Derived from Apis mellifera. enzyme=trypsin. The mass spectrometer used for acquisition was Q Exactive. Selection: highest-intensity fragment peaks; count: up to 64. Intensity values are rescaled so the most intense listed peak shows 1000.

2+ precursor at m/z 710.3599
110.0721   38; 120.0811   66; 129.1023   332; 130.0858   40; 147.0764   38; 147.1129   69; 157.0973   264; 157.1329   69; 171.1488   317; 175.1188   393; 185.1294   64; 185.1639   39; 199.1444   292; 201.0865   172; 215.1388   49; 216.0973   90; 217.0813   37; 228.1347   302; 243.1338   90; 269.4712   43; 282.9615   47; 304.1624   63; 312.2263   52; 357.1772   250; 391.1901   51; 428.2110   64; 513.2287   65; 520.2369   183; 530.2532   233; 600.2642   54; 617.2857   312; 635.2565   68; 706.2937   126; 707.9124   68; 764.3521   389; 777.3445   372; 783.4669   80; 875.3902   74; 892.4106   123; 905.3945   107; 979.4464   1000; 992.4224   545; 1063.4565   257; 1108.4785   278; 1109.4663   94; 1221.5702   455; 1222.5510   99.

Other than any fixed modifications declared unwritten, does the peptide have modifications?
Nope.

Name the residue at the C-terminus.
R (arginine).

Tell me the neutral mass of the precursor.
First m/z − 1.00728, then × 2: 1418.705 Da.

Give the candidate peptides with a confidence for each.
VVLESQFSPEER
Probability: 99%
Competing matches: n/a

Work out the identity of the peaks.
175.1188 -> y1, 304.1624 -> y2, 530.2532 -> y4, 617.2857 -> y5, 764.3521 -> y6, 892.4106 -> y7, 979.4464 -> y8, 1108.4785 -> y9, 1221.5702 -> y10, 199.1444 -> b2, 312.2263 -> b3, 513.2287 -> y4-NH3, 600.2642 -> y5-NH3, 875.3902 -> y7-NH3, 171.1488 -> a2, 215.1388 -> internal LE-CO, 216.0973 -> internal SQ, 217.0813 -> internal ES, 243.1338 -> internal LE, 120.0811 -> imm. F

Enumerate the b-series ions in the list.
b2 and b3.

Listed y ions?
y1, y2, y4, y5, y6, y7, y8, y9 and y10.

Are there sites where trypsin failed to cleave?
None present.

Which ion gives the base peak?
m/z 979.4464 is y8: the last 8 residues (SQFSPEER), charge 1+.